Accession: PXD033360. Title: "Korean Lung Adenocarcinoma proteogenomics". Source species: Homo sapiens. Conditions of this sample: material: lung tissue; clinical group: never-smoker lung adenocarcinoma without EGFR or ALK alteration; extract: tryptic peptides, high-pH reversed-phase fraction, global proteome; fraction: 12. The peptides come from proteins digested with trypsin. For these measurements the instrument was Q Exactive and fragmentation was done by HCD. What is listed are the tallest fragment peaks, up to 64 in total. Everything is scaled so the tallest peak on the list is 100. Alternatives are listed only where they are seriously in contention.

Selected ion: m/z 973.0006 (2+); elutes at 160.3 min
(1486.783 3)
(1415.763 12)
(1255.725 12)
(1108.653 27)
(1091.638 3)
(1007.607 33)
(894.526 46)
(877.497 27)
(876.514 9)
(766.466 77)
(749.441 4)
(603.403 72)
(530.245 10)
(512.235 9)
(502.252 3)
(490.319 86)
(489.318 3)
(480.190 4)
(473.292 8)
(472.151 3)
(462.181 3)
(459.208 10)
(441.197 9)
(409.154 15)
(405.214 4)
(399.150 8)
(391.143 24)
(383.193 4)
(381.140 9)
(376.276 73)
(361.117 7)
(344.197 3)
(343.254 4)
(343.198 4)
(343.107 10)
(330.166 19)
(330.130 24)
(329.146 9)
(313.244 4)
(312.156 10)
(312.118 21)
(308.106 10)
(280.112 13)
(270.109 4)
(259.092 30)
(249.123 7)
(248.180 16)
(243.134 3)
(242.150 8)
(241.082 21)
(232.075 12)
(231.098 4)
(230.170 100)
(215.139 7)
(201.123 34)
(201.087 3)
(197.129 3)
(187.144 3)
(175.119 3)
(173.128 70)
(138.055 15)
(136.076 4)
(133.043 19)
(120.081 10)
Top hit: SIEEAC(cam)FTLQYLNK(tmt) (confidence 99%)
Calculated mass: 1943.9866 Da
Protein's organism: Homo sapiens
Measured neutral mass: 1943.987 Da
Order taken from the database: S1-I2
Ion assignments: 120.08 Imm-F, 133.04 Imm-C(cam), 136.08 Imm-Y, 173.13 a2, 187.14 int(TL-CO), 197.13 int(TL-H2O), 201.09 int(EA), 201.12 b2, 215.14 int(TL), 230.17 cleaved tag, 231.10 int(EE-CO), 232.08 int(AC(cam)), 241.08 int(EE-H2O), 242.15 int(LQ), 243.13 int(IE), 249.12 int(FT), 259.09 int(EE), 280.11 int(C(cam)F-CO), 308.11 int(C(cam)F), 312.12 int(EEA-H2O), 312.16 b3-H2O, 330.13 int(EEA), 330.17 b3, 343.11 int(EAC(cam)-H2O), 343.20 int(TLQ), 361.12 int(EAC(cam)), 376.28 y1, 391.14 int(C(cam)FT-H2O), 405.21 int(LQY), 409.15 int(C(cam)FT), 441.20 b4-H2O, 459.21 b4, 473.29 y2-NH3, 480.19 int(AC(cam)FT), 490.32 y2, 502.25 a5, 512.24 b5-H2O, 530.25 b5, 603.40 y3, 749.44 y4-NH3, 766.47 y4, 877.50 y5-NH3, 894.53 y5, 1007.61 y6, 1091.64 y7-NH3, 1108.65 y7, 1255.73 y8, 1415.76 y9, 1486.78 y10